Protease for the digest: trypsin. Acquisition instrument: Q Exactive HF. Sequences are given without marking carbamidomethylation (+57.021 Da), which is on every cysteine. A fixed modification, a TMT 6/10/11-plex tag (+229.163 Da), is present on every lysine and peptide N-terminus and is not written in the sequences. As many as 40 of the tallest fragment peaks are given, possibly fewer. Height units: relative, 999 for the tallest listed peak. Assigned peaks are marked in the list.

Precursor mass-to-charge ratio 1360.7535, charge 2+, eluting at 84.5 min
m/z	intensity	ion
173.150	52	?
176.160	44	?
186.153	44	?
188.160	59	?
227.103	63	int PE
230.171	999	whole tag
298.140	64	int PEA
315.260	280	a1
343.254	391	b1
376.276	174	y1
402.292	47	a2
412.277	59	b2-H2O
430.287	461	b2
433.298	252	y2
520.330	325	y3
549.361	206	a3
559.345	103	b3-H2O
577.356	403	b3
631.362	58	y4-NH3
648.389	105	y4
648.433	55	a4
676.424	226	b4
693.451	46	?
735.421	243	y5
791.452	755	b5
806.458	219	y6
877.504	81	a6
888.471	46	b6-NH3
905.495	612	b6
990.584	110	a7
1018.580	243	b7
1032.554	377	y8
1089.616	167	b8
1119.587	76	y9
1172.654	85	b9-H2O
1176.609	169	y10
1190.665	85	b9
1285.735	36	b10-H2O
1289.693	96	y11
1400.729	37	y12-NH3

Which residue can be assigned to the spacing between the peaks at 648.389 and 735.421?
The distance between the peaks is 87.032, which fits the residue mass of serine (S), 87.032.

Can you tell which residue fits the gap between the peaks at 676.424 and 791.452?
The gap equals 115.028 and corresponds to aspartate (D), which has a residue mass of 115.027.

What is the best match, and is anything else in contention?
ISFVDNIATLQLGSPEASQSGK (0.99)

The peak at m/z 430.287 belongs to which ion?
Peak at m/z 430.287, assigned b2: the first 2 residues (IS), charge 1+.

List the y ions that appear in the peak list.
y1, y2, y3, y4, y5, y6, y8, y9, y10 and y11.

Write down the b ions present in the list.
b1, b2, b3, b4, b5, b6, b7, b8 and b9.

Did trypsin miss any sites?
Missed sites: 0.